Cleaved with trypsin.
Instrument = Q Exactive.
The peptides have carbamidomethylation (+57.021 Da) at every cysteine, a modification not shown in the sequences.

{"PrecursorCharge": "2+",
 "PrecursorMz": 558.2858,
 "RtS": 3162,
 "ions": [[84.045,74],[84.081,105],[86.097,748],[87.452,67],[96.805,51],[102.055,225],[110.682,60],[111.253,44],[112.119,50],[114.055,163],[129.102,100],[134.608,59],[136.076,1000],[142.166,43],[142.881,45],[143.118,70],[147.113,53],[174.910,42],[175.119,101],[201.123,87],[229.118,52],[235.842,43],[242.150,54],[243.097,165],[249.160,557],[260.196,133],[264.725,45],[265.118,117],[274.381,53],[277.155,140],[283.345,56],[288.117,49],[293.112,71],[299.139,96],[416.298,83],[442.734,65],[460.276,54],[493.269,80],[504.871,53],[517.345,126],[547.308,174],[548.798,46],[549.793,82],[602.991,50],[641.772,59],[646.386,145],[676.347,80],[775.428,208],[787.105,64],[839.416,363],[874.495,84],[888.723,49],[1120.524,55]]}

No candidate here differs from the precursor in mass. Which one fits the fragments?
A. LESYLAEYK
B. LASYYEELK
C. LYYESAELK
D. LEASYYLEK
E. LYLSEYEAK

LYYESAELK (C). Matches (b and y ions) = 1 for A, 2 for B, 7 for C, 1 for D and 3 for E.

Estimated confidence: confident
Labelled peaks: 136.08 Imm-Y; 86.10 Imm-L/I; 249.16 a2; 839.42 y7; 102.06 Imm-E; 547.31 y5; 277.16 b2; 260.20 y2; 265.12 int YE-CO; 84.08 Imm-K-NH3; 129.10 y1-H2O; 676.35 y6; 84.05 Imm-E-H2O; 293.11 int YE; 460.28 y4; 147.11 y1; 288.12 int ESA